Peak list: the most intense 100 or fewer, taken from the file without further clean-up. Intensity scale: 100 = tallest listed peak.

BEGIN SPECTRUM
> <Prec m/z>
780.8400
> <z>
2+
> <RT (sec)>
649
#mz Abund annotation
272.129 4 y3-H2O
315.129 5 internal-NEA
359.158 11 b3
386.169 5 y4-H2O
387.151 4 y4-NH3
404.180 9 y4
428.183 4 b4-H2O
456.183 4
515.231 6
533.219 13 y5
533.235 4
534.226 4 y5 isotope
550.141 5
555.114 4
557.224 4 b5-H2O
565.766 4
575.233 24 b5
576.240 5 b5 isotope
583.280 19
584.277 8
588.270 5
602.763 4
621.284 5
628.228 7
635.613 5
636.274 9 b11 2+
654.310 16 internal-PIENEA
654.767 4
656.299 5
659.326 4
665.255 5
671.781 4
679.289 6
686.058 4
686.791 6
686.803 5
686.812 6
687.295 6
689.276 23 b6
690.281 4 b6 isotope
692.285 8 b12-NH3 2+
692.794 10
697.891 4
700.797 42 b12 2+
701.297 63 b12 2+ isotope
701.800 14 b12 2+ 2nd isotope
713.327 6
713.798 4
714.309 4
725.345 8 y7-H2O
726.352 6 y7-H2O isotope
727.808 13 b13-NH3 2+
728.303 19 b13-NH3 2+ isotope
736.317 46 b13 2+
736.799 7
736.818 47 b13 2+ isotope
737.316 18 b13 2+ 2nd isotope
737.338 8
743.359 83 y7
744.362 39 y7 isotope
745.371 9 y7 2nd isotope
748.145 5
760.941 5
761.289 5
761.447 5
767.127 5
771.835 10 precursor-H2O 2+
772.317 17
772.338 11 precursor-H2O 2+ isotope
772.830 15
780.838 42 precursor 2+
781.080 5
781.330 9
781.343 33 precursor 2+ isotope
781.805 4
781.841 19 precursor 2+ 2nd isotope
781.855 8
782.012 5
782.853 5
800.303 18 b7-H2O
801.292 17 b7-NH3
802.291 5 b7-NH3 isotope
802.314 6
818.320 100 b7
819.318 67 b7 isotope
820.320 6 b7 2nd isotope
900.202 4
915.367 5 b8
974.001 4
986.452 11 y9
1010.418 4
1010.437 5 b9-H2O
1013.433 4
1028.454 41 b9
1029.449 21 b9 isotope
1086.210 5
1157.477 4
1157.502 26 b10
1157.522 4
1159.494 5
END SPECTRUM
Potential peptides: {"DDKSENEPIENEAA": 0.99}
Calculated mass: 1559.6587 Da; Mass error: +4.3 ppm; Backbone bonds with an ion: 10 of 13; From protein: Succinate--CoA ligase [GDP-forming] subunit beta, mitochondrial (Suclg2, Q9Z2I8); Protein positions: 278-291

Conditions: The sample was obtained from Mus musculus. The sample: material: liver; extract: endogenous peptide extract. No protease was used to prepare these peptides. Mass spectrometer: timsTOF HT.